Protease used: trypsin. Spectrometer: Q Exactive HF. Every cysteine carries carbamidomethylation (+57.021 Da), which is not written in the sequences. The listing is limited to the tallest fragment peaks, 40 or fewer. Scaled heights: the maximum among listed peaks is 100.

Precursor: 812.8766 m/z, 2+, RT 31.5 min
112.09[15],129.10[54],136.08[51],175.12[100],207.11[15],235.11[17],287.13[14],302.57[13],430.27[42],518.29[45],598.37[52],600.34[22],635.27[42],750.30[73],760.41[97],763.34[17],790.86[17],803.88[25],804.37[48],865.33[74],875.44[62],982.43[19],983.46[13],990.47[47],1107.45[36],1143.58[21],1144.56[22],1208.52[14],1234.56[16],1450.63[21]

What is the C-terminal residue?
Arginine, R.

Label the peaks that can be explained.
y1 +R (175.12) | y4 +TLE (518.29) | y6 +LE (760.41) | y7 +D (875.44) | y8 +D (990.47) | y10 +ED (1234.56) | b2 +YA (235.11) | b5 +RED (635.27) | b6 +D (750.30) | b7 +D (865.33) | b9 +LE (1107.45) | b10 +T (1208.52) | b12 +LE (1450.63) | y2-17 (287.13) | a2 (207.11) | p-18^2+ (803.88) | p-17^2+ (804.37) | Imm-R-17 (112.09) | Imm-Y (136.08)

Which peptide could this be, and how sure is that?
YAREDDDLETLER
Confidence in the match: confident, 99%

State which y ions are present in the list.
y1, y4, y6, y7, y8 and y10.

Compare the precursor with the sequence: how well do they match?
The expected m/z is 812.8761, making the error +0.6 ppm.

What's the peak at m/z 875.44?
The ion y7 accounts for m/z 875.44: the last 7 residues (DLETLER), charge 1+.